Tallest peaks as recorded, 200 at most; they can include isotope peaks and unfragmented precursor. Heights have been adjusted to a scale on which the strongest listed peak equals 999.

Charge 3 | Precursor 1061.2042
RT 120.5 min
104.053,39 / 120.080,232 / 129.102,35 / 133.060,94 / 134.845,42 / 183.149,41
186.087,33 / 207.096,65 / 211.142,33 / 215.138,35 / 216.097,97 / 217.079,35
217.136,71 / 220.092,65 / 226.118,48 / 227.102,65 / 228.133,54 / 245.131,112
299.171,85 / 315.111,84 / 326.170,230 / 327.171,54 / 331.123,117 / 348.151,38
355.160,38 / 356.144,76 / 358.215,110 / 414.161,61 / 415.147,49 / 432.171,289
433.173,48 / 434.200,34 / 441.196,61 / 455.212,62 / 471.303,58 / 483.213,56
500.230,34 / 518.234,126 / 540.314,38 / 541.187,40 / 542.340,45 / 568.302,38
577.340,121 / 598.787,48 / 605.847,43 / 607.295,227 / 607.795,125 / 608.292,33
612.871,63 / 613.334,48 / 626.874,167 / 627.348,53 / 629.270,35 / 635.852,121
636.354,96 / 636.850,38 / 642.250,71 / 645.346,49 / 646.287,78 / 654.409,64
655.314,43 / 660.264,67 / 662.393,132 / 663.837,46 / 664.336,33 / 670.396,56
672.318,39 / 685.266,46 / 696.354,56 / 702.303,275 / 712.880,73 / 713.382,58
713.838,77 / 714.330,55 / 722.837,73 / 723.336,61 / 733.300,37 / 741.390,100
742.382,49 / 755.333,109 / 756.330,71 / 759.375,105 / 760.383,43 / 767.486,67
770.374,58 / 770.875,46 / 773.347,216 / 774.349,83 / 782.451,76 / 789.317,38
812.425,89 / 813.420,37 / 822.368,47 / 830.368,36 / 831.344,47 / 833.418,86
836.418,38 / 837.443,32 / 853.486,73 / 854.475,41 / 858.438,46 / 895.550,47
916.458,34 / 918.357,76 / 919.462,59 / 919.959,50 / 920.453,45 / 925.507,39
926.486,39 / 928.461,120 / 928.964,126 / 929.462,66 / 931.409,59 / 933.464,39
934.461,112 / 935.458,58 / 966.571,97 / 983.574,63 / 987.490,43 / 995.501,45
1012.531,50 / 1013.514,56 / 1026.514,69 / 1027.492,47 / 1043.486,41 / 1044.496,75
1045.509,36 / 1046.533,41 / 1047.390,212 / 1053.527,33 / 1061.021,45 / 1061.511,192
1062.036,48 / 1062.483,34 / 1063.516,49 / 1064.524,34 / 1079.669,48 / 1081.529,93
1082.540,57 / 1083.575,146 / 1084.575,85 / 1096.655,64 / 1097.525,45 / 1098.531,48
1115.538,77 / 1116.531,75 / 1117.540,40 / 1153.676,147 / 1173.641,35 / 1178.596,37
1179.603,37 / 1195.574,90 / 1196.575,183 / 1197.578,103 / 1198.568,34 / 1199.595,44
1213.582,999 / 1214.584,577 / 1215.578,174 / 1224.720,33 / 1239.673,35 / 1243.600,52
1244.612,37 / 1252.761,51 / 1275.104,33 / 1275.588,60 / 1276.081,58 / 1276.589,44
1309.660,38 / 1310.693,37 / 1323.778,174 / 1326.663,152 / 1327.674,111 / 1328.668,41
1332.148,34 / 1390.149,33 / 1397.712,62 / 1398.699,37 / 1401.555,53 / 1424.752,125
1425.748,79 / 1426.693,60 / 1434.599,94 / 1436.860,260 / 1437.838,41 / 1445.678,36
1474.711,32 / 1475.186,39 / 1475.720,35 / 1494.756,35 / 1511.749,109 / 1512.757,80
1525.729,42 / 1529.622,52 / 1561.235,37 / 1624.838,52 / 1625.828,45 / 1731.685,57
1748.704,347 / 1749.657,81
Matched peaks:
y10 1213.582
y10 M+1 1214.584
b4 432.171
imm(F) 120.080
y10^2 607.295
b7 773.347
y10 M+2 1215.578
y11 1326.663
y4 518.234
y10^2 M+1 607.795
b3 331.123
y11 M+1 1327.674
y13 1511.749
b7-H2O 755.333
y6 759.375
b2 216.097
y1 133.060
y10-H2O 1195.574
internal LNA 299.171
b7 M+1 774.349
y13 M+1 1512.757
y5 646.287
b11 1115.538
internal PEE 356.144
b10 1044.496
b11 M+1 1116.531
b6-H2O 642.250
b7-H2O M+1 756.330
b6 660.264
y12 1397.712
internal PEEV 455.212
b4-H2O 414.161
b9 931.409
internal PEEVIQ 696.354
b13 1243.600
y14 1624.838
b4-NH3 415.147
b11-H2O M+1 1098.531
internal PMIGTL 613.334
b4 M+1 433.173
y11^2 663.837
y7 858.438
y14 M+1 1625.828
b11-H2O 1097.525
y8 987.490
y6 M+1 760.383
y11 M+2 1328.668
b11 M+2 1117.540
imm(M) 104.053
b13 M+1 1244.612
b8 830.368
b10 M+1 1045.509
y5-NH3 629.270
y10^2 M+2 608.292
y11^2 M+1 664.336
Candidate sequences:
1. TNDTPMIGTLAGANSLLNALPEEVIQHTFN 0.99
Modified residues: none; Elemental formula: C138H221N37O47S; Theoretical neutral mass: 3180.5761 Da; Mass error: +4.6 ppm; Intensity explained: 38%; Precursor neutral mass: 3180.591 Da; Residues the ladder does not order: T1-N2, P5-M6, G12-A13, N14-L16, P21-E22, H27-F29

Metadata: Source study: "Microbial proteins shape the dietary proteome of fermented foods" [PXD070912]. Conditions of this sample: material: tempeh; extract: SDS lysate, S-Trap tryptic peptides. Proteolytic enzyme: trypsin. For these measurements the instrument was Orbitrap Exploris 480 and fragmentation was done by HCD.